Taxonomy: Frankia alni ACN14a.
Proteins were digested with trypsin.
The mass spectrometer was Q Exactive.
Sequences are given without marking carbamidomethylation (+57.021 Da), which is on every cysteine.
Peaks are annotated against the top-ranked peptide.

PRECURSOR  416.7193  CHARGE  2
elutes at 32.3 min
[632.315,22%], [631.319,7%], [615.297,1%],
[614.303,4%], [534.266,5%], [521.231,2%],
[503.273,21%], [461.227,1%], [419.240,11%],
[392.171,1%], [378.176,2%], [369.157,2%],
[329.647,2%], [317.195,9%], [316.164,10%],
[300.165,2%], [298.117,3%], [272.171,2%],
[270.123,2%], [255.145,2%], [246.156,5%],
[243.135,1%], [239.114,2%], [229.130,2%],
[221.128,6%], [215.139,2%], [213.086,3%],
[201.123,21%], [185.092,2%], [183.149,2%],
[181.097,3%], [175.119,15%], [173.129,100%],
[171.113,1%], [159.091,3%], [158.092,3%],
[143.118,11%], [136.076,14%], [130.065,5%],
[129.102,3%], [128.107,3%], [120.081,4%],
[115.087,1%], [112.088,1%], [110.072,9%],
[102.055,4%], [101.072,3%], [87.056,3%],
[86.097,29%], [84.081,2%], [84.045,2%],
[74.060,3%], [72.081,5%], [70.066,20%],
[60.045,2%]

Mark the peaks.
{"y1": 175.119, "y2": 246.156, "y3": 317.195, "y4": 503.273, "y5": 632.315, "b2": 201.123, "y1-NH3": 158.092, "y2-NH3": 229.130, "y3-NH3": 300.165, "y5-H2O": 614.303, "a1": 60.045, "a2": 173.129, "int(LE-CO)": 215.139, "int(LE)": 243.135, "Imm-E-H2O": 84.045, "Imm-L/I": 86.097, "Imm-E": 102.055, "Imm-R-NH3": 112.088, "Imm-W": 159.091}

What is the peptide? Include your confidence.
{"SLEWAAR": 0.99}

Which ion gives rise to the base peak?
Ion a2 is the peak at m/z 173.129: the first 2 residues (SL), charge 1+, minus CO.